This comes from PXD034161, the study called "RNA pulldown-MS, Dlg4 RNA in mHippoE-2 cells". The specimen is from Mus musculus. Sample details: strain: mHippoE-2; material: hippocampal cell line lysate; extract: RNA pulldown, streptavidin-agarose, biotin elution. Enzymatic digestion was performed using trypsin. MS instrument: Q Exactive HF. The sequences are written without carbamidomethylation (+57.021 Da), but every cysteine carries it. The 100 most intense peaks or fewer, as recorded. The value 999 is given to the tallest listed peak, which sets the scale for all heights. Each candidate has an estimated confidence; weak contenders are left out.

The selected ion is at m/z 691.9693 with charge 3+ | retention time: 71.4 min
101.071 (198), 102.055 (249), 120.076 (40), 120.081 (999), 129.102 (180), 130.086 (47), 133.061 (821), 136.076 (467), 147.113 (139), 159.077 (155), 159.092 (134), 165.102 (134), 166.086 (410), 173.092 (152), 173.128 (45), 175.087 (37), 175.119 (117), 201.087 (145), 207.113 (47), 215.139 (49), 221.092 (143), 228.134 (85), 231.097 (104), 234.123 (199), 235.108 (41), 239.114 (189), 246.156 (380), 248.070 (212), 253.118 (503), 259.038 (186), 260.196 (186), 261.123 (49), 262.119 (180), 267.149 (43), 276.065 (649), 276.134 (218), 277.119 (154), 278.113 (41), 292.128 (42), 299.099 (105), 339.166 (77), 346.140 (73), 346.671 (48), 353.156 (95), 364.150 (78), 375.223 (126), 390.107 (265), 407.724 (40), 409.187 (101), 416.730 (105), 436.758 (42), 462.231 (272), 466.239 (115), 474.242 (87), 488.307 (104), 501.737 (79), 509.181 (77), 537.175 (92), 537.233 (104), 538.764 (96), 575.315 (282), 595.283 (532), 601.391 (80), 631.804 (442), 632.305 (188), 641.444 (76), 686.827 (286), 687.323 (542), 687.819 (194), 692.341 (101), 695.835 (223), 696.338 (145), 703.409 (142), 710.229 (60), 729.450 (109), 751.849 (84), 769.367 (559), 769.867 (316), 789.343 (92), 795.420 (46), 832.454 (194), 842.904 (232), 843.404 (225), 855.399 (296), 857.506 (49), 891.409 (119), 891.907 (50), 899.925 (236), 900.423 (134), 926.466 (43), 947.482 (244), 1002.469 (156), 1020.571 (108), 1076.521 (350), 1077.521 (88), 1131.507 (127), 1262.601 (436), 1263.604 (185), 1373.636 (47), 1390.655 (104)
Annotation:
175.119  y1
246.156  y2
462.231  y4
575.315  y5
703.409  y6
832.454  y7
416.730  y7++
947.482  y8
474.242  y8++
1076.521  y9
538.764  y9++
1262.601  y10
631.804  y10++
1390.655  y11
695.835  y11++
769.367  y12++
842.904  y13++
899.925  y14++
276.065  b2
390.107  b3
537.175  b4
407.724  y7-H2O++
1373.636  y11-NH3
686.827  y11-H2O++
687.323  y11-NH3++
891.409  y14-NH3++
248.070  a2
509.181  a4
173.092  internal-EA-CO
201.087  internal-EA
234.123  internal-NF-CO
262.119  internal-NF
276.134  internal-FQ
409.187  internal-NFF
101.071  imm(Q)
102.055  imm(E)
120.081  imm(F)
159.092  imm(W)
632.305  y10++ isotope
687.819  y11-NH3++ isotope
696.338  y11++ isotope
769.867  y12++ isotope
843.404  y13++ isotope
891.907  y14-NH3++ isotope
900.423  y14++ isotope
1077.521  y9 isotope
1263.604  y10 isotope
Sequence: DCNFFQWEDEKLSEAR
Conf.: 99%
Theoretical neutral mass: 2072.8898 Da
Precursor mass error: -1.8 ppm
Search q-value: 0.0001
Measured neutral mass: 2072.886 Da
Order not fixed by the main ion series: D1-C2, S13-E14